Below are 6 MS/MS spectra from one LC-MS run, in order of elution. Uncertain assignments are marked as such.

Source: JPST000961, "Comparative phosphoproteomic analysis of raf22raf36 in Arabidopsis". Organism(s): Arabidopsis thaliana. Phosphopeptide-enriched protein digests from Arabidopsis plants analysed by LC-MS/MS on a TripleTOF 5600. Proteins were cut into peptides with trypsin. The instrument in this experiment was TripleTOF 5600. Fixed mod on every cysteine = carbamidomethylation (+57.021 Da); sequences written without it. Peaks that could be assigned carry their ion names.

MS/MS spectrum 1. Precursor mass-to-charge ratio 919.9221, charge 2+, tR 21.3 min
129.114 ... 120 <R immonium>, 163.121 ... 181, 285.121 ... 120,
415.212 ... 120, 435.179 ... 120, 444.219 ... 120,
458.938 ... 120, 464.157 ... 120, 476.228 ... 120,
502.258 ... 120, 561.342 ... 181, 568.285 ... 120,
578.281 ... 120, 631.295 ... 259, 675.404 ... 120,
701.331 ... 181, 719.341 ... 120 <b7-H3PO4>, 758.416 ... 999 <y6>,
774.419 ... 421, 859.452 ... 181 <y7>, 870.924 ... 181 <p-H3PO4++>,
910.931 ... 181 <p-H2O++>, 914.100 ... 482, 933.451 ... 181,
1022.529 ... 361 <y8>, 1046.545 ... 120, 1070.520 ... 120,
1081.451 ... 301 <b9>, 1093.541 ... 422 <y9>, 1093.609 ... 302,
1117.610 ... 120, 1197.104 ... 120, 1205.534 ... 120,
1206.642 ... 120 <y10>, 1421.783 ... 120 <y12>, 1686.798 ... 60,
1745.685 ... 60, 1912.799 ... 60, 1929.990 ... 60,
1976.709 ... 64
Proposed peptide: S(+79.97)YSTNLAYTPPEFLR, 0.55; or SYS(+79.97)TNLAYTPPEFLR, 0.10; or S(+79.97)YSTNLAFTPPEYLR, 0.10; or SYST(+79.97)NLAYTPPEFLR, 0.05; or none of these, 0.20

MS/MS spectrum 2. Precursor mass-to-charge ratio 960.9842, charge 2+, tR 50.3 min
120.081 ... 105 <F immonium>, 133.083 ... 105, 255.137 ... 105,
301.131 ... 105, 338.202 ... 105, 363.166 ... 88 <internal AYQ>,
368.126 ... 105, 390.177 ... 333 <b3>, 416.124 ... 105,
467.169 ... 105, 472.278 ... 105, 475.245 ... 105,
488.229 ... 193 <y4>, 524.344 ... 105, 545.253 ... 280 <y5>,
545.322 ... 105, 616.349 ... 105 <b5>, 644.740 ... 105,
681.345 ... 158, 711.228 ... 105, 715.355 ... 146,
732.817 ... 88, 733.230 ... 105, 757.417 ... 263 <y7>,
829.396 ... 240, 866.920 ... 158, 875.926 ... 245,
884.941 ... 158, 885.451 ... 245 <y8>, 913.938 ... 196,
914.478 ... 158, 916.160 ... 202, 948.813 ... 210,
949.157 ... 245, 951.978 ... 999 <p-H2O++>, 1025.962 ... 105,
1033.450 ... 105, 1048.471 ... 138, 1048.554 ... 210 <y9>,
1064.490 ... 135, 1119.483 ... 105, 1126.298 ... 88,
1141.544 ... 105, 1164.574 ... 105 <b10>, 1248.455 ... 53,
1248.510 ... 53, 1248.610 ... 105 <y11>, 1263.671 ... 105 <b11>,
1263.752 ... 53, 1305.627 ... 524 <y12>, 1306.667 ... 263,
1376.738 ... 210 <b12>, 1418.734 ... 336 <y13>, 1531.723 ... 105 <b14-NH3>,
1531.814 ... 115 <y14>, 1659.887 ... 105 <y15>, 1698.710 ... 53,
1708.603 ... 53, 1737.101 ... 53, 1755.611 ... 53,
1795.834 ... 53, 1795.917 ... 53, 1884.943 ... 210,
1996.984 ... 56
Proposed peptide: NFQILGEAYQVLGDPEK, 0.99
Theoretical neutral mass: 1919.9629 Da
Precursor error: -4.7 ppm

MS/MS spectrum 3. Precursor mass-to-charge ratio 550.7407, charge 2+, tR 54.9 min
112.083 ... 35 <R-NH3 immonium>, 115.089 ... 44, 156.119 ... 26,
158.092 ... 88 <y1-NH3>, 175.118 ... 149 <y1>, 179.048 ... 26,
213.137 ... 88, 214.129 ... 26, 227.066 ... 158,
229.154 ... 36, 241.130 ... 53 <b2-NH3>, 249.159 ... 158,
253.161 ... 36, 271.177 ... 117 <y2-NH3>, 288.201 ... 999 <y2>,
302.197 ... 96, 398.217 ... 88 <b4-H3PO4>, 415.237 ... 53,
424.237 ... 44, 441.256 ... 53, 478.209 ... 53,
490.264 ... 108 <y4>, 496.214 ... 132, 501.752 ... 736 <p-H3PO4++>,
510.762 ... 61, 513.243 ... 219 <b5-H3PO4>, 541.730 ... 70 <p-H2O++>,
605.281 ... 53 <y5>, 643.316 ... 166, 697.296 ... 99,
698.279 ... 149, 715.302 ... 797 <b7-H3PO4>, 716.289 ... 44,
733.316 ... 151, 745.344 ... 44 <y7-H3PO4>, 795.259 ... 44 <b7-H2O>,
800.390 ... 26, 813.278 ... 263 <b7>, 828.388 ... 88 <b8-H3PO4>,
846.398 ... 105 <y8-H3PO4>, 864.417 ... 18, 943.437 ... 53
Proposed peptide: RTAS(+79.97)DSDLR, 0.95
Theoretical neutral mass: 1099.4659 Da
Precursor error: +0.8 ppm

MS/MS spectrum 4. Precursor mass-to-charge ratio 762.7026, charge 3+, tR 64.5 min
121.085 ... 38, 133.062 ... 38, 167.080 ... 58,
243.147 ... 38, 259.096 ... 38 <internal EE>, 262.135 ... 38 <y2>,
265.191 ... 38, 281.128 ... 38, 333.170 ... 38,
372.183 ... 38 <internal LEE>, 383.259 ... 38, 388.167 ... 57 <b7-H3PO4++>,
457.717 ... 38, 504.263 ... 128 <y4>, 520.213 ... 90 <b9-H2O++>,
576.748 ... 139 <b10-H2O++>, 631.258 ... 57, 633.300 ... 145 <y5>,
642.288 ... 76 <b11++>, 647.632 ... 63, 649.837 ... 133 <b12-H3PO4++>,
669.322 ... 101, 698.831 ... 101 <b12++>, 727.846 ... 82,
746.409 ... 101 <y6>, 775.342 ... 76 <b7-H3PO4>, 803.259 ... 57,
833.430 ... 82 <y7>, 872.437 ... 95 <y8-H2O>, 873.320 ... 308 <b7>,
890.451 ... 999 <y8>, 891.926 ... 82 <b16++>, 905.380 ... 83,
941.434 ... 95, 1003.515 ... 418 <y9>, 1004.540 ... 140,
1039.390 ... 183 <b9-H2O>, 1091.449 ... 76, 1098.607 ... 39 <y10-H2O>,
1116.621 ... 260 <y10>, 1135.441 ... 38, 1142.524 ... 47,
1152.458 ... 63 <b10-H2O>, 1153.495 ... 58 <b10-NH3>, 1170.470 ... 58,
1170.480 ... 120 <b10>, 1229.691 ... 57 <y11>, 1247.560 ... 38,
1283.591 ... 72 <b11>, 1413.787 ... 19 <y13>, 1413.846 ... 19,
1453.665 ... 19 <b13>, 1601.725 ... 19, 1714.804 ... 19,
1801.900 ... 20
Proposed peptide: VHEES(+79.97)PNPSLLLGSLEELDK, 0.99
Theoretical neutral mass: 2285.0828 Da
Precursor error: +1.4 ppm

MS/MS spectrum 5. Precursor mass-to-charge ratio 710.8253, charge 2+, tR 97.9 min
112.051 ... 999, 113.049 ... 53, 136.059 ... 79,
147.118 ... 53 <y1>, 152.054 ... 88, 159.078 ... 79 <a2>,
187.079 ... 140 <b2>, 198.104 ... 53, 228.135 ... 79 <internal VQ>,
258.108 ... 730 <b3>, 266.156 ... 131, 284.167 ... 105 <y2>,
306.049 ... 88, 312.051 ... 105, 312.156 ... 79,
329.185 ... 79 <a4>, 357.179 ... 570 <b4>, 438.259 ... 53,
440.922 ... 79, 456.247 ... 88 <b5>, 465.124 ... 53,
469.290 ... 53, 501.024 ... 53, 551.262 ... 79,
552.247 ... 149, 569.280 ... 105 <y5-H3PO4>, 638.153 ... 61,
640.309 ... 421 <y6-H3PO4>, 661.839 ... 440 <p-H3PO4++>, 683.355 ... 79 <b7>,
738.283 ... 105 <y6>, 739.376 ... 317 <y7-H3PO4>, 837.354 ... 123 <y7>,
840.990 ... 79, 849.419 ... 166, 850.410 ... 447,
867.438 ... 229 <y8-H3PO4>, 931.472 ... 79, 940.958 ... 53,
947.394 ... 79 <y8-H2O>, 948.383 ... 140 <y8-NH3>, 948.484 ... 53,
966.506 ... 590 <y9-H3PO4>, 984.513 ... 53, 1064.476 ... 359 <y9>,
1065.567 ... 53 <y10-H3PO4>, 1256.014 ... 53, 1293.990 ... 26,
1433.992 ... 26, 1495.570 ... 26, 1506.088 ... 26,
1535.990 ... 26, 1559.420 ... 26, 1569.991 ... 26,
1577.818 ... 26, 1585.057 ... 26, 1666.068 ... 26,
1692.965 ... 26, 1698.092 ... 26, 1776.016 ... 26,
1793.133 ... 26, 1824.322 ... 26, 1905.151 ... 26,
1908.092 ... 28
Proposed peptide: DAAVVQVASS(+79.97)EHK, 0.50; or DAAVVQVAS(+79.97)SEHK, 0.45

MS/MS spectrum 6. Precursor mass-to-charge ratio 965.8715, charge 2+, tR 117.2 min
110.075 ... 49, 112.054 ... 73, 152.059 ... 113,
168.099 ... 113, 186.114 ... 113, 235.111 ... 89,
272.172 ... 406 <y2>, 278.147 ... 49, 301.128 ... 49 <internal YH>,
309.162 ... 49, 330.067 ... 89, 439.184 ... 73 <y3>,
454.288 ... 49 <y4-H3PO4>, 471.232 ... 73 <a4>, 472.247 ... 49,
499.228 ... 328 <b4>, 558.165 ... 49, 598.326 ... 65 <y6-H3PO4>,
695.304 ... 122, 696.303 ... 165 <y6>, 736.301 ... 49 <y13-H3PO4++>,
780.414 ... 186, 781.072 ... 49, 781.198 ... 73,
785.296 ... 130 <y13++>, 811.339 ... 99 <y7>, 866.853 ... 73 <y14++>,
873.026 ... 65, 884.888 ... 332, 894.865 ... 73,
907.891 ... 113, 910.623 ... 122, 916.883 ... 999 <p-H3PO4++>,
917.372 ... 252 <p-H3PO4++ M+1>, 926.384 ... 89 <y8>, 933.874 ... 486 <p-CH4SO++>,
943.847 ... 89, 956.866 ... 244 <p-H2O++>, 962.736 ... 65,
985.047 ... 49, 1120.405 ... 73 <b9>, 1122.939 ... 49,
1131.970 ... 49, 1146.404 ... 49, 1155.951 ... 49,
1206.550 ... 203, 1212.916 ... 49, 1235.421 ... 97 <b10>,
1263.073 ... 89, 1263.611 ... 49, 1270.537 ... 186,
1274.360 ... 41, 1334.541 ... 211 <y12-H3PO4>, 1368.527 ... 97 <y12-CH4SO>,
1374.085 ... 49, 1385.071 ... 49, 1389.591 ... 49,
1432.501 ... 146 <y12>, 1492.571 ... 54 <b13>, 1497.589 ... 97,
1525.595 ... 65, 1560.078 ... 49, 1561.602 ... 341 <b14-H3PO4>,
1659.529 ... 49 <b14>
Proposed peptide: TPYHPM(+15.99)M(+15.99)DDDGSLS(+79.97)PR, 0.98
Theoretical neutral mass: 1929.7274 Da
Precursor error: +0.5 ppm